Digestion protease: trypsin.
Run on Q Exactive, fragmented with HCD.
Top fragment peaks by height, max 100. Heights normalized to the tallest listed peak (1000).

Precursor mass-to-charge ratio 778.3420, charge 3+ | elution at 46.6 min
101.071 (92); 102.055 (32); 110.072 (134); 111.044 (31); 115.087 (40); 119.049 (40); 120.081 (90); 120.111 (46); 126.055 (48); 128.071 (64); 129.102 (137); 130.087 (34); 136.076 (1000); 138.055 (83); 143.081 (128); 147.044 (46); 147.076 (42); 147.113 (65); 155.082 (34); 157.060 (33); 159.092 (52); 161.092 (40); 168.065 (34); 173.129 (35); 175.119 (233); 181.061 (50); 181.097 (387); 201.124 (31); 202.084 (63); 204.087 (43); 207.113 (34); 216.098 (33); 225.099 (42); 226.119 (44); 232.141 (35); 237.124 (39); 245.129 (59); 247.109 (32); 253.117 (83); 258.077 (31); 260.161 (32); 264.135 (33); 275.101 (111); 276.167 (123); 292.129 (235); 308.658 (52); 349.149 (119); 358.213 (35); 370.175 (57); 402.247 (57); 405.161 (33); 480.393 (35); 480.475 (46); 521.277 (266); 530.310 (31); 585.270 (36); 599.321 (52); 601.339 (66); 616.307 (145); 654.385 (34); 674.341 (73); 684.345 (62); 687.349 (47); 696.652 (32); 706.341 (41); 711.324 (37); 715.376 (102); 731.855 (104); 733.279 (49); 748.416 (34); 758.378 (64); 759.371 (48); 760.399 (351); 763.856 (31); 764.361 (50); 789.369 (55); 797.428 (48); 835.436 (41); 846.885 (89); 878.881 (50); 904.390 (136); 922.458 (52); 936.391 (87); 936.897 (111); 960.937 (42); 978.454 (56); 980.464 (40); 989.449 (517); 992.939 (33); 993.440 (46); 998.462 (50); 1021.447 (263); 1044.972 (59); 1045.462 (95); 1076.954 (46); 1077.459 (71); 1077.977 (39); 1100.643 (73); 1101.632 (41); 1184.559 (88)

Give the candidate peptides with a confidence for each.
YQGIDDDDRGM[+15.9949]ESSFAQVQR, probability 99%

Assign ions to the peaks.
{"imm. Q": 101.071, "imm. E": 102.055, "imm. F": 120.081, "imm. Y": 136.076, "y1": 175.119, "a2": 264.135, "b2-NH3": 275.101, "b2": 292.129, "b3": 349.149, "y3": 402.247, "y4": 530.310, "y5": 601.339, "y12-CH4SO++": 674.341, "y12++": 706.341, "y13-CH4SO++": 731.855, "y6": 748.416, "y13++": 763.856, "y13++ 13C": 764.361, "y7": 835.436, "y15-CH4SO++": 846.885, "y15++": 878.881, "y16-CH4SO++": 904.390, "y8": 922.458, "y16++": 936.391, "y16++ 13C": 936.897, "y17-CH4SO++": 960.937, "y18-CH4SO++": 989.449, "y17++": 992.939, "y17++ 13C": 993.440, "y18++": 1021.447, "y19-NH3++": 1076.954, "y19-NH3++ 13C": 1077.459}